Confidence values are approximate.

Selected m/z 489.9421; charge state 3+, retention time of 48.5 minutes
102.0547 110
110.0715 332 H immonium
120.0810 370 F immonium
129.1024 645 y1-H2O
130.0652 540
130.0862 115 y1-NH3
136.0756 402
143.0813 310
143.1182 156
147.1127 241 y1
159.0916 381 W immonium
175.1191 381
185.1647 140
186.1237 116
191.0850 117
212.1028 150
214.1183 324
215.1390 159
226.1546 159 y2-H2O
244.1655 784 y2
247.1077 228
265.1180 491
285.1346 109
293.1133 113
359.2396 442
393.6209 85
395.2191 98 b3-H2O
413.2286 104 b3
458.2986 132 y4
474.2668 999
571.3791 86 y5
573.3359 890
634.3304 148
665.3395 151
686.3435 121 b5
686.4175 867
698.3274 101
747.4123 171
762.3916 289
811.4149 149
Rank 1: KFHWSPNITLPK
Probability: 0.99
PTMs: none | Molecular formula: C71H106N18O16 | Intensity explained: 30% | Protein match: Neuroblast differentiation-associated protein AHNAK (A0A913KUR9) | Taxon: Schistosoma mansoni | Precursor neutral mass: 1466.804 Da | Residues whose order the peaks leave open: K1-H3, W4-S5, P6-N7, T9-L10
Likely co-fragmented peptide: EYLVDLAR, 2+, precursor 489.77. Ions: y1 175.1191, b2 293.1133, y3 359.2396, y4 474.2668, y5 573.3359, y6 686.4175

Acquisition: The sample was obtained from Schistosoma mansoni. Sample details: material: esophageal fragment; time: adult, 45 days after mouse infection. Digest: trypsin.